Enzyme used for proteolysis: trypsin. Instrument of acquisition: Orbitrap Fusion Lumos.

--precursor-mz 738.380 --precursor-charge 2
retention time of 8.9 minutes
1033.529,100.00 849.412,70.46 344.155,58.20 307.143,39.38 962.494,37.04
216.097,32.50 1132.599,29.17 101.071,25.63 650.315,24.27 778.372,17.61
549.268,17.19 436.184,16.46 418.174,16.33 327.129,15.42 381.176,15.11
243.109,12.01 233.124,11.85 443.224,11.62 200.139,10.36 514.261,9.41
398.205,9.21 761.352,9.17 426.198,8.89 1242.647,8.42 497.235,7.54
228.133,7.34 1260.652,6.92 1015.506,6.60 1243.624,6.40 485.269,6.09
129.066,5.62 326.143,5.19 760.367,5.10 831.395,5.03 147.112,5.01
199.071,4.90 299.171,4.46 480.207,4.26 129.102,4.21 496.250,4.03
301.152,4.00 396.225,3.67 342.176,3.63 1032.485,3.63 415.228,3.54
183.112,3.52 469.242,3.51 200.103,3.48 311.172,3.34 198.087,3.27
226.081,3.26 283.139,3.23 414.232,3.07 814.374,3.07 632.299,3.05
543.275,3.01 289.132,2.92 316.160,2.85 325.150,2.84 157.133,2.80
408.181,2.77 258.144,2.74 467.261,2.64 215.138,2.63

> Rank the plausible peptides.
TNQVAIAQTLEC(+57.02)K - very strong, 99%

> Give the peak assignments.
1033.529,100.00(y9) 849.412,70.46(y7) 344.155,58.20(b3) 307.143,39.38(y2) 962.494,37.04(y8)
216.097,32.50(b2) 1132.599,29.17(y10) 101.071,25.63(immonium Q) 650.315,24.27(y5) 778.372,17.61(y6)
549.268,17.19(y4) 436.184,16.46(y3) 418.174,16.33(y3-H2O) 327.129,15.42(b3-NH3) 381.176,15.11(y6-NH3++)
243.109,12.01(int. NQ) 233.124,11.85(?) 443.224,11.62(b4) 200.139,10.36(int. QV-CO) 514.261,9.41(b5)
398.205,9.21(?) 761.352,9.17(y6-NH3) 426.198,8.89(b4-NH3) 1242.647,8.42(y11-H2O) 497.235,7.54(b5-NH3)
228.133,7.34(int. QV) 1260.652,6.92(y11) 1015.506,6.60(?) 1243.624,6.40(y11-NH3) 485.269,6.09(?)
129.066,5.62(?) 326.143,5.19(b3-H2O) 760.367,5.10(y6-H2O) 831.395,5.03(y7-H2O) 147.112,5.01(y1)
199.071,4.90(b2-NH3) 299.171,4.46(int. QVA) 480.207,4.26(?) 129.102,4.21(y1-H2O) 496.250,4.03(b5-H2O)
301.152,4.00(int. AQT) 396.225,3.67(?) 342.176,3.63(int. NQV) 1032.485,3.63(?) 415.228,3.54(a4)
183.112,3.52(?) 469.242,3.51(?) 200.103,3.48(int. AQ) 311.172,3.34(?) 198.087,3.27(b2-H2O)
226.081,3.26(?) 283.139,3.23(int. AQT-H2O) 414.232,3.07(int. IAQT) 814.374,3.07(?) 632.299,3.05(y5-H2O)
543.275,3.01(?) 289.132,2.92(y2-H2O) 316.160,2.85(a3) 325.150,2.84(?) 157.133,2.80(?)
408.181,2.77(?) 258.144,2.74(?) 467.261,2.64(?) 215.138,2.63(int. TL)